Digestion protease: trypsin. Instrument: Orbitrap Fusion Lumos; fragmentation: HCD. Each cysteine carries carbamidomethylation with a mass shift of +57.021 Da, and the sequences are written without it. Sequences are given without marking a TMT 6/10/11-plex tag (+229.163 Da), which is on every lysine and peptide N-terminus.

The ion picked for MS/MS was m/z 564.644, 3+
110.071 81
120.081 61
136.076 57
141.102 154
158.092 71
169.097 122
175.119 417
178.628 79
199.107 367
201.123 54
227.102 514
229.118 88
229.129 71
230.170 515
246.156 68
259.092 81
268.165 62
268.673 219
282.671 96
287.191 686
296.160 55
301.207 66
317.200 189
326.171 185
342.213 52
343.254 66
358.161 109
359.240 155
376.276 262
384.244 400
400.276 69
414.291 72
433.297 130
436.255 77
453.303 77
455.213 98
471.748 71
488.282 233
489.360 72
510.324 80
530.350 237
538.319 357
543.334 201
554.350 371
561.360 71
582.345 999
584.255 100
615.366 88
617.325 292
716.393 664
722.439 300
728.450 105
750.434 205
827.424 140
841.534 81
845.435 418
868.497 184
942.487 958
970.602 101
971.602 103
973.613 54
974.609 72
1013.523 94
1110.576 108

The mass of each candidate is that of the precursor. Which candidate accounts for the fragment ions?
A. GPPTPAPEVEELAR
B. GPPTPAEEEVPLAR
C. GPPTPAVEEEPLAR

A, namely GPPTPAPEVEELAR.

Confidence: 0.99
Ion assignments: y1 at 175.12; y2 at 246.16; y3 at 359.24; y4 at 488.28; y5 at 617.33; y6 at 716.39; y7 at 845.44; y8 at 942.49; y8(2+) at 471.75; y9 at 1013.52; y10 at 1110.58; b1 at 287.19; b2 at 384.24; b4 at 582.35; b6 at 750.43; y1-17 at 158.09; y2-17 at 229.13; y3-17 at 342.21; y7-18 at 827.42; a3 at 453.30; a4 at 554.35; a6 at 722.44; int(PA-28) at 141.10; int(PA) at 169.10; int(PT) at 199.11; int(EV-28) at 201.12; int(PE) at 227.10; int(EV) at 229.12; int(EE) at 259.09; int(PPT) at 296.16; int(PEV) at 326.17; int(EVE) at 358.16; int(PEVE) at 455.21; int(PEVEE) at 584.26; intact tag at 230.17